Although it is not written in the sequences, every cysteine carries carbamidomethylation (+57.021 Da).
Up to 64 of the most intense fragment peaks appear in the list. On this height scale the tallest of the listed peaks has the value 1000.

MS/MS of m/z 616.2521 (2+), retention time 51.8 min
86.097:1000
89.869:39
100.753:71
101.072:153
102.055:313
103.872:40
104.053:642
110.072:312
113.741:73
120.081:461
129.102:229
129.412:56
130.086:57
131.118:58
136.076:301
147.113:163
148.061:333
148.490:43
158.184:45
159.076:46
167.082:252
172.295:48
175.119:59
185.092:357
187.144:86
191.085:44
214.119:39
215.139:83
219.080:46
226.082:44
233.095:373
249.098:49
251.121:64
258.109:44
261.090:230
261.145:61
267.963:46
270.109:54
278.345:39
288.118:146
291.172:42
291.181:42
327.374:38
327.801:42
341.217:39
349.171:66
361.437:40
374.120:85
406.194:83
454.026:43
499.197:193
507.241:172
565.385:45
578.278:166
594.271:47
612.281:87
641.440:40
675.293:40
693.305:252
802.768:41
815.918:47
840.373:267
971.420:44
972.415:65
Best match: EMMFDATGSDK
Assignment confidence: 0.99
Could also be: none in contention
Modifications: none; Elemental formula: C50H78N12O20S2; Theoretical neutral mass: 1230.4897 Da; Mass error: -0.0 ppm; Order not shown by the fragments: E1-M2, S9-D10
Ion assignments: a1+ = 102.055, immonium M = 104.053, immonium F = 120.081, y1-H2O+ = 129.102, y1-NH3+ = 130.086, y1+ = 147.113, a2+ = 233.095, b2+ = 261.090, DAT-H2O internal = 270.109, DAT internal = 288.118, y3+ = 349.171, b3-H2O+ = 374.120, y4+ = 406.194, y5+ = 507.241, y6+ = 578.278, y7-H2O+ = 675.293, y7+ = 693.305, y8+ = 840.373, y9+ = 971.420

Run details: The peptides come from proteins digested with trypsin. The instrument used was Q Exactive.